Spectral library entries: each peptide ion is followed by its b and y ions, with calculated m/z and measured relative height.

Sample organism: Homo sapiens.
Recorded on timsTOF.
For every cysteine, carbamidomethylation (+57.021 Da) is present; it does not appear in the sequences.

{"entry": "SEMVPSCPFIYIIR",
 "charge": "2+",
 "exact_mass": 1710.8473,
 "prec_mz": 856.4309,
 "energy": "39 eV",
 "productMz": [217.082,288.203,348.122,401.287,447.191,544.244,564.350,631.276,677.434,791.306,824.503,921.556,1035.427,1081.586,1148.511,1168.618,1265.671,1311.575,1364.740],
 "i": [12,8,100,5,35,4,11,9,8,6,3,25,10,7,5,10,37,3,11],
 "ion": ["b2","y2","b3","y3","b4","b5","y4","b6","y5","b7","y6","y7","b9","y8","b10","y9","y10","b11","y11"]}

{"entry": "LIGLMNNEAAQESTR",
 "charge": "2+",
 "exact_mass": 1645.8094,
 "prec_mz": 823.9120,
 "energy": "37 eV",
 "productMz": [227.175,284.197,363.199,397.281,492.241,528.321,620.300,642.364,691.337,756.407,762.374,885.450,891.417,956.487,1005.460,1027.524,1119.503,1155.583,1250.543,1420.649],
 "i": [49,79,40,46,50,25,99,68,37,47,91,61,47,44,20,44,33,40,100,32],
 "ion": ["b2","b3","y3","b4","y4","b5","y5","b6","y6","b7","y7","b8","y8","b9","y9","b10","y10","b11","y11","y13"]}

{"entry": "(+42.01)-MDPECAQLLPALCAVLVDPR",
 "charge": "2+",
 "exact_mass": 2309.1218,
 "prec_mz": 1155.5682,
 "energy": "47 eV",
 "productMz": [272.172,386.138,599.351,675.211,746.248,874.307,929.487,987.391,1042.571,1100.475,1210.661,1323.745],
 "i": [100,64,74,63,50,21,27,32,70,93,46,30],
 "ion": ["y2","b3","y5","b5","b6","b7","y8","b8","y9","b9","y11","y12"]}

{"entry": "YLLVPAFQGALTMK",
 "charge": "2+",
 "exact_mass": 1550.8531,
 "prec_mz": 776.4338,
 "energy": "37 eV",
 "productMz": [277.155,278.153,390.239,489.307,492.285,563.322,620.344,748.402,895.471,932.524,966.508,1063.560,1162.629,1275.713],
 "i": [64,12,100,25,15,6,12,14,13,6,13,87,10,10],
 "ion": ["b2","y2","b3","b4","y4","y5","y6","y7","y8","b8","y9","y10","y11","y12"]}

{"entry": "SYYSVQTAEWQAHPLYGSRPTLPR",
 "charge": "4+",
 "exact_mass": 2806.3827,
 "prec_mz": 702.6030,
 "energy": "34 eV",
 "productMz": [251.103,414.166,442.259,486.303,501.198,523.791,580.333,583.356,600.266,628.859,697.389,728.325,732.907,796.936,889.976,954.497,990.016,1040.540,1104.569,1154.103,1592.866],
 "i": [58,100,50,29,29,46,39,46,36,80,54,24,54,52,19,46,37,24,23,56,27],
 "ion": ["b2","b3","y8^2","y4","b4","y9^2","y10^2","y5","b5","y11^2","y12^2","b6","y13^2","y14^2","y15^2","y16^2","y17^2","y18^2","y19^2","y20^2","y14"]}

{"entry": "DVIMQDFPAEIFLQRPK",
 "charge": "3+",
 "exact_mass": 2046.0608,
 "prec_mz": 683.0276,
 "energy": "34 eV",
 "productMz": [215.103,328.187,400.267,515.806,528.325,551.324,587.286,599.851,641.409,673.385,702.313,730.898,788.478,794.928,860.448,901.562,902.459,916.990,950.985,1198.694],
 "i": [43,100,51,56,55,41,48,49,31,74,55,99,74,91,67,76,49,42,59,24],
 "ion": ["b2","b3","y3","y8^2","y4","y9^2","b5","y10^2","y5","y11^2","b6","y12^2","y6","y13^2","y14^2","y7","b15^2","y15^2","b16^2","y10"]}

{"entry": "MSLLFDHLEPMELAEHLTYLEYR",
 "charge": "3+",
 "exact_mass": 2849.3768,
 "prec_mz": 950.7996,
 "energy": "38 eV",
 "productMz": [547.785,580.309,592.316,707.343,722.336,743.372,834.409,844.402,844.420,947.447,947.456,957.486,957.504,1003.998,1054.513,1072.528,1360.175,1443.665],
 "i": [69,33,60,44,64,54,56,55,50,69,75,47,85,55,100,54,76,28],
 "ion": ["y8^2","y4","b5","b6","b12^2","y5","y13^2","b7","y6","b16^2","y15^2","b8","y7","y16^2","b18^2","y17^2","y22^2","b12"]}

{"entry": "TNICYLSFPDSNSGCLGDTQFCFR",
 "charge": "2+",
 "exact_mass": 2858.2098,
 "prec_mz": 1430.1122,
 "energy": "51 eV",
 "productMz": [652.276,757.345,765.360,852.392,999.460,1030.441],
 "i": [71,96,100,74,64,53],
 "ion": ["b5","y5","b6","b7","b8","y8"]}

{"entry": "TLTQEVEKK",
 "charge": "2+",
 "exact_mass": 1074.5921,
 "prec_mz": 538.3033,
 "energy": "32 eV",
 "productMz": [215.139,275.208,316.187,404.250,503.319,573.288,632.361,672.356,760.420,801.399,861.468,929.494,974.552],
 "i": [11,22,6,7,8,10,22,4,35,10,100,6,11],
 "ion": ["b2","y2","b3","y3","y4","b5","y5","b6","y6","b7","y7","b8","y8"]}

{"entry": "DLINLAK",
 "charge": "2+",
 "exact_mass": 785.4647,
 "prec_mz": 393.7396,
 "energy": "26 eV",
 "productMz": [218.150,229.118,331.234,342.202,445.277,456.245,558.361,569.329,640.366,671.445],
 "i": [20,26,34,22,20,15,100,15,14,10],
 "ion": ["y2","b2","y3","b3","y4","b4","y5","b5","b6","y6"]}

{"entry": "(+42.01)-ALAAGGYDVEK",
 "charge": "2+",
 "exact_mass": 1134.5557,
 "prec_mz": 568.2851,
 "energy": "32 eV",
 "productMz": [227.139,276.155,298.176,369.213,375.224,483.256,653.314,710.336,767.357,838.394,909.431,1022.515],
 "i": [53,31,50,36,20,28,12,18,100,34,80,14],
 "ion": ["b2","y2","b3","b4","y3","b6","y5","y6","y7","y8","y9","y10"]}

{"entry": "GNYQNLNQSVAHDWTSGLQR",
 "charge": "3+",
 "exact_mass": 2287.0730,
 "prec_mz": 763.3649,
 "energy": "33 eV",
 "productMz": [335.135,463.194,550.268,560.315,577.237,635.320,661.363,678.836,690.321,721.326,742.866,799.887,804.363,847.442,856.429,864.890,913.451,932.422,962.469,977.480,1059.012,1099.528,1170.565],
 "i": [91,30,88,29,22,55,56,87,43,63,26,70,28,27,72,46,100,27,96,29,24,26,42],
 "ion": ["b3","b4","y9^2","y5","b5","y11^2","y6","y12^2","b6","b13^2","y13^2","y14^2","b7","y7","y15^2","b15^2","y16^2","b8","y8","y17^2","y18^2","y9","y10"]}

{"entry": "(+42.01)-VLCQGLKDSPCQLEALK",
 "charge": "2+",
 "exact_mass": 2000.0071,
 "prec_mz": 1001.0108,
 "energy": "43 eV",
 "productMz": [260.197,331.234,460.277,573.361,701.419,841.460,956.487,958.503,1043.519,1045.535,1160.562],
 "i": [95,100,89,47,86,95,80,49,45,23,32],
 "ion": ["y2","y3","y4","y5","y6","b7","b8","y8","b9","y9","y10"]}

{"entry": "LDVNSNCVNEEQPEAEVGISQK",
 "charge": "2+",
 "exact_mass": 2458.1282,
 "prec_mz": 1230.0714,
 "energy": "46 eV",
 "productMz": [532.309,760.420,1057.552,1145.489,1185.611,1274.532,1402.590,1443.696],
 "i": [74,100,81,82,60,79,42,100],
 "ion": ["y5","y7","y10","b10","y11","b11","b12","y13"]}